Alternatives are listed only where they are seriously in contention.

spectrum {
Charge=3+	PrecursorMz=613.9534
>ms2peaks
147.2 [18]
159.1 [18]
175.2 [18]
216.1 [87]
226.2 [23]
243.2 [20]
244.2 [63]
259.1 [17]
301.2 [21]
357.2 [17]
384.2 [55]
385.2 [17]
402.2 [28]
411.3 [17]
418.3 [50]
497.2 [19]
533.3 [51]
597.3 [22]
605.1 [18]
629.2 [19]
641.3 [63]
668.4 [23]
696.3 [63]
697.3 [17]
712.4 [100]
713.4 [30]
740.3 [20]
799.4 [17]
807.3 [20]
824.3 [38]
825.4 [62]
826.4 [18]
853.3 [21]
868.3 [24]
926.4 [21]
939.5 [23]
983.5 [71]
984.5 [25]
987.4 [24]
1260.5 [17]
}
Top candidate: NQLSHC(cam)LYQYDAATR, 99%
Mods: carbamidomethylation on C6
Molecular formula: C78H118N24O26S
Calculated mass: 1838.8370 Da
Mass error: +0.8 ppm
Backbone bonds with an ion: 9 of 14
Residues whose order the peaks leave open: N1-Q2, L3-H5, A12-T14
Marked peaks:
175.2,y1
243.2,b2
259.1,y2-17
418.3,y4
533.3,y5
696.3,y6
697.3,y6 M+1
740.3,b6
799.4,y13^2
807.3,y7-17
824.3,y7
853.3,b7
987.4,y8
1260.5,y10

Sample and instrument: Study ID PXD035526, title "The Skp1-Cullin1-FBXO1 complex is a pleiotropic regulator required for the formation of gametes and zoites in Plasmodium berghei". The biological source of the sample is Plasmodium berghei anka. Experimental condition: strain: ANKA; extract: anti-HA co-immunoprecipitation. MS2 resolution: low (0.5 m/z tolerance).